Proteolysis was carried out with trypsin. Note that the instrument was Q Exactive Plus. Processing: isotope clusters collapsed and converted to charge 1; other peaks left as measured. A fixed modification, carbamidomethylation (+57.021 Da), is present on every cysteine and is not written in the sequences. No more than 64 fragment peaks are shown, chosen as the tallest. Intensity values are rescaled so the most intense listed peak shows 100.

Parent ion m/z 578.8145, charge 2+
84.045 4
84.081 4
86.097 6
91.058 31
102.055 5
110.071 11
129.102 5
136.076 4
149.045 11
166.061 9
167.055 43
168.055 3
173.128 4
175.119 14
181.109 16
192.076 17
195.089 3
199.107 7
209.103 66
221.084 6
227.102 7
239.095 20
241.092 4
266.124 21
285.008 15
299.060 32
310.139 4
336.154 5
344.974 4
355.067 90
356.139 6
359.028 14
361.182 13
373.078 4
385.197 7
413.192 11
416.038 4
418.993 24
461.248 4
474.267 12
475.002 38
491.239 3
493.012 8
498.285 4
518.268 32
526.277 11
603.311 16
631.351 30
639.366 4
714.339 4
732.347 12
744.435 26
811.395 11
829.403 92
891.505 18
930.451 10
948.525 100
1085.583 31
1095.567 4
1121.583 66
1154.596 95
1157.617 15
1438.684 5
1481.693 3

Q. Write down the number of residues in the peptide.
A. 12 residues long.

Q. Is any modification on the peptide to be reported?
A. Modifications to report: none.

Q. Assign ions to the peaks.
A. 175.12 y1+, 461.25 y5+, 518.27 y6+, 631.35 y7+, 744.44 y8+, 891.51 y9+, 948.53 y10+, 1085.58 y11+, 209.10 b2+, 266.12 b3+, 413.19 b4+, 526.28 b5+, 639.37 b6+, 181.11 a2+, 385.20 a4+, 498.29 a5+, 86.10 imm. L/I, 110.07 imm. H

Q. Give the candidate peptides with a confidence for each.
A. AHGFLIGGTAGR
Probability: 99%

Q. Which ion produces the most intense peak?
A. m/z: 948.525 | Ion: y10+ | Description: the last 10 residues (GFLIGGTAGR), charge 1+

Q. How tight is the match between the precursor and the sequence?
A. The calculated m/z is 578.8147, so the error is -0.4 ppm.